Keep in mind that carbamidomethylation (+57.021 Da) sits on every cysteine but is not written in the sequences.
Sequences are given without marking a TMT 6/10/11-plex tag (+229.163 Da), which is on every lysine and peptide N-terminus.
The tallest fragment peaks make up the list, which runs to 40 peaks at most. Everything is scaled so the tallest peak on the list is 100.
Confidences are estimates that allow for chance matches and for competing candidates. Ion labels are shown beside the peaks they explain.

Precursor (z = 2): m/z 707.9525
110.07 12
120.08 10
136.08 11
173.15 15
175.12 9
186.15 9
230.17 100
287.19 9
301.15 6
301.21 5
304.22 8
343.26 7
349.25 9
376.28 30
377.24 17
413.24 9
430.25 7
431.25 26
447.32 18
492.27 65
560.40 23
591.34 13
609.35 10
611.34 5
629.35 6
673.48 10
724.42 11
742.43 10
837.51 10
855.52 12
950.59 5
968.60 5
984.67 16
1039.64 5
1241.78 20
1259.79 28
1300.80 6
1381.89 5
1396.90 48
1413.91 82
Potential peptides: not identified
Precursor neutral mass: 1413.890 Da

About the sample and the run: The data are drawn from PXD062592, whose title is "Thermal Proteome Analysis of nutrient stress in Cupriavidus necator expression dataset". Material from Cupriavidus necator H16 was analysed. Sample details: strain: H16; material: cells. For digestion, trypsin was used. Mass spectrometer used: Q Exactive. The peak lists were processed by MaxQuant, which moves fragments of known charge to their 1+ m/z.